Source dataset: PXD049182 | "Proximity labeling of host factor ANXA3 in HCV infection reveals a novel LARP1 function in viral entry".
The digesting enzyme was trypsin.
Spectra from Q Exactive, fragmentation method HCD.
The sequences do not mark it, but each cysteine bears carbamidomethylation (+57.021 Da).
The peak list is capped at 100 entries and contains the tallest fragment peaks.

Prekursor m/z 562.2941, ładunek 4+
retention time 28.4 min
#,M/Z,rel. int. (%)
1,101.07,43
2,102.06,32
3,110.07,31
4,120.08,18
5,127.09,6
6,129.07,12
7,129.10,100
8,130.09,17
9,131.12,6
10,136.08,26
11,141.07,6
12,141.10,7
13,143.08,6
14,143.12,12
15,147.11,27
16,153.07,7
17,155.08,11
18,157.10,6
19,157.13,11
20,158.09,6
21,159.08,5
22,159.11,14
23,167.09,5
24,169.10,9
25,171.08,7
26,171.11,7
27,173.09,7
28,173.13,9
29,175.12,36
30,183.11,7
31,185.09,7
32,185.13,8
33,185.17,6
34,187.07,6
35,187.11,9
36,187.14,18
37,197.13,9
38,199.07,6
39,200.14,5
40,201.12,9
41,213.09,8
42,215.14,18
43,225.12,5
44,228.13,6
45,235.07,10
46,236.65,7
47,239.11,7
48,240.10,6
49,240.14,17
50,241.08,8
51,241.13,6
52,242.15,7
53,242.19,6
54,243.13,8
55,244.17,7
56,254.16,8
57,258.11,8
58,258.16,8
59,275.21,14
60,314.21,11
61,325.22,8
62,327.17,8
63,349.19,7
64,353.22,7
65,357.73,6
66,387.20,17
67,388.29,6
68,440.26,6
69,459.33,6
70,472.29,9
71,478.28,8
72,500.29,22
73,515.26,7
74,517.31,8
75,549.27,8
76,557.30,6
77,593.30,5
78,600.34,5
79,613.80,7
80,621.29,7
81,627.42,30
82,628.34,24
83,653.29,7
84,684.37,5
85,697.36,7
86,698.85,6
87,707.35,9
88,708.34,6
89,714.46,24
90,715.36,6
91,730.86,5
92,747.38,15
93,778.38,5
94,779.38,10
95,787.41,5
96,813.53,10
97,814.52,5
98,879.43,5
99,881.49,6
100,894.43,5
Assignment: TRELQSM[+15.9949]ADQEQVSPAAIKK
ID confidence: 99%
PTMs: oxidation on M7
Theoretical neutral mass: 2245.1372 Da
Bonds covered: 12 of 19
From protein: Pyrroline-5-carboxylate reductase 1, mitochondrial (PYCR1, P32322)
Residues: 265-284
Ions assigned: 101.07 imm. Q; 102.06 imm. E; 129.10 y1-H2O; 130.09 y1-NH3; 147.11 y1; 240.14 PAA internal; 258.16 b2; 275.21 y2; 314.21 y6++; 327.17 SPAA internal; 349.19 b6-H2O++; 353.22 PAAI internal; 357.73 y7++; 387.20 b3; 388.29 y3; 459.33 y4; 472.29 a4; 500.29 b4; 627.42 y6; 628.34 b5; 653.29 b11++; 684.37 y13-NH3++; 697.36 b6-H2O; 714.46 y7; 813.53 y8